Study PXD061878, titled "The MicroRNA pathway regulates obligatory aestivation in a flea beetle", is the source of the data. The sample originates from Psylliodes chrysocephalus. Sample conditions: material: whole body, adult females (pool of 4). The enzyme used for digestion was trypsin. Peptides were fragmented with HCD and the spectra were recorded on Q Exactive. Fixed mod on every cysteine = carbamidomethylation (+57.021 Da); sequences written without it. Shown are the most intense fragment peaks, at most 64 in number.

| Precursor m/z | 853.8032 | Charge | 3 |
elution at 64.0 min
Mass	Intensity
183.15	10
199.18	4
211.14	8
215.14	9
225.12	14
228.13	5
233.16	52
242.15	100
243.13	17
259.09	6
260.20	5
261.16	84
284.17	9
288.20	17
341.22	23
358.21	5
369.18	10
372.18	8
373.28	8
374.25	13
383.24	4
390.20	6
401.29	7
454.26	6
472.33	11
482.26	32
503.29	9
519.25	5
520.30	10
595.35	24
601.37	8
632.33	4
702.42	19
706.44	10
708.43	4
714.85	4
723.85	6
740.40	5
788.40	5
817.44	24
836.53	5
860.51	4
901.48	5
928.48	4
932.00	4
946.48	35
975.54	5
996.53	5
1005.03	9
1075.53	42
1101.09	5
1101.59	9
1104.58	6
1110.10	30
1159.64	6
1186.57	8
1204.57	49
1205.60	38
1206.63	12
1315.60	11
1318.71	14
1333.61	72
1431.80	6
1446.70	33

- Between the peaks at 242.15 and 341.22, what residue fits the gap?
  With a residue mass of 99.07, valine (V) matches the gap of 99.07.

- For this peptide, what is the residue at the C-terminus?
  K (lysine).

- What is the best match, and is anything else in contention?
  1) LQVPIFTNNTLITEDLNIHVHK, 0.99

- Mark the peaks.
  b_2-NH3	225.12
b_2	242.15
y_2	284.17
b_3	341.22
internal PIF	358.21
y_3	383.24
y_4	520.30
y_19^3+	740.40
y_7	860.51
y_8	975.54
y_17-NH3^2+	996.53
y_17^2+	1005.03
y_19-H2O^2+	1101.09
y_19-NH3^2+	1101.59
y_9	1104.58
y_19^2+	1110.10
y_20^2+	1159.64
y_11	1318.71
y_12	1431.80
Probably co-isolated: FLIEEEEDTEAILR, charge 2, m/z 853.93; its peaks: b_2 261.16, y_2 288.20, b_3 374.25, y_3 401.29, y_4 472.33, b_4 503.29, y_5 601.37, b_5 632.33, y_6 702.42, y_7 817.44, y_8 946.48, y_9 1075.53, y_10 1204.57, y_11 1333.61, y_12 1446.70